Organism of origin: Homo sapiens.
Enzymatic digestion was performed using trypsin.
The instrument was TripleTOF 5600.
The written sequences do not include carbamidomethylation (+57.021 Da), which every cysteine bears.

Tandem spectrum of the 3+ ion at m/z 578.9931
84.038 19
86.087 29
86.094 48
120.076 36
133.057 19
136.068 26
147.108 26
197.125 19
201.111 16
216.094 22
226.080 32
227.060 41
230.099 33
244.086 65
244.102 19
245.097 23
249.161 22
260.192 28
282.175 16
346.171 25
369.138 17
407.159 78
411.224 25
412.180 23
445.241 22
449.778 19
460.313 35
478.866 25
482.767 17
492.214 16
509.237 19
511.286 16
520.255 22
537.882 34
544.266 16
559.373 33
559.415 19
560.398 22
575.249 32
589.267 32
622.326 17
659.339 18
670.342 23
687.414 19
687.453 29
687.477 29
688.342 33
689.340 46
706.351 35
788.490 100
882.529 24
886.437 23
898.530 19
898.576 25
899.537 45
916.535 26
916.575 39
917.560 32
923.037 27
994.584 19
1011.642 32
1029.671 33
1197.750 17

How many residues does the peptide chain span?
15 amino acid residues.

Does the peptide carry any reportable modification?
No, none to report.

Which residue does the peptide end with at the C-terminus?
That is lysine (K).

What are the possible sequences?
{"DQYISVLQTQVSLLK": "99%"}

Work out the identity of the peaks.
788.490 is y7; 407.159 is b3; 86.094 is Imm-L/I; 899.537 is y8-NH3; 460.313 is y4; 706.351 is b6; 688.342 is b6-H2O; 559.373 is y5; 226.080 is b2-H2O; 589.267 is b5-H2O; 687.453 is y6; 916.535 is y8; 216.094 is a2; 449.778 is y8-H2O^2; 898.530 is y8-H2O

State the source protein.
Golgin subfamily A member 4 (GOLGA4, Q13439), residues 218 to 232.

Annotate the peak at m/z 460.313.
Identity of m/z 460.313: y4 - the last 4 residues (SLLK), charge 1+.

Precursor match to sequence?
The expected m/z is 578.9927, making the error +0.6 ppm.

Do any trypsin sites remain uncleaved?
None were missed.